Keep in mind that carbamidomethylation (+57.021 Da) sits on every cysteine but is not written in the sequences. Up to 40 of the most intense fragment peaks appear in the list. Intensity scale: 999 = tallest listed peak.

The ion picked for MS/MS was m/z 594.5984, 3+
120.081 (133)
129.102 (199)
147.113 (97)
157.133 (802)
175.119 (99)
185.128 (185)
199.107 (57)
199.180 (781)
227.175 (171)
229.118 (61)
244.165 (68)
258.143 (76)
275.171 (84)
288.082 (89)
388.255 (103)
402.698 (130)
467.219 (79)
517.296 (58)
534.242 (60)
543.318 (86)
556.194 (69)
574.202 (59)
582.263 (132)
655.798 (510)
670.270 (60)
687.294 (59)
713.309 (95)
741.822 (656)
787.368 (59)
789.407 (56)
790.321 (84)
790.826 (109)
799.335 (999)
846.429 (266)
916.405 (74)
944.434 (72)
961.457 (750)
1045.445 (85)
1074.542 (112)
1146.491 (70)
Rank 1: ALDGDFTEENRAQCR [99%]
Calculated monoisotopic mass: 1780.7799 Da; Matched intensity: 57%; Protein: Talin-1 (Tln1, P26039)
Peak annotations: y(1) at 175.119, y(4) at 534.242, y(6)^2 at 402.698, y(7)^2 at 467.219, y(9)^2 at 582.263, y(10)^2 at 655.798, y(11)^2 at 713.309, y(12)^2 at 741.822, y(13)^2 at 799.335, b(2) at 185.128, y(6)-17 at 787.368, y(7)-17 at 916.405, y(8)-17 at 1045.445, y(9)-17 at 1146.491, y(13)-17^2 at 790.826, a(2) at 157.133, LD internal at 229.118, DGD internal at 288.082, imm F at 120.081
Probable second peptide in the scan: LLDGGNTEIQK, 2+, precursor 594.32. Ions: y(1) at 147.113, b(2) at 227.175, y(2) at 275.171, y(3) at 388.255, y(4) at 517.296, y(7) at 789.407, y(8) at 846.429, y(9) at 961.457, y(10) at 1074.542

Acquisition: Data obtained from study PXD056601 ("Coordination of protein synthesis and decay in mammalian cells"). Origin (species): Mus musculus. Digest: trypsin. Note that the data were acquired on Orbitrap Exploris 480 with HCD fragmentation.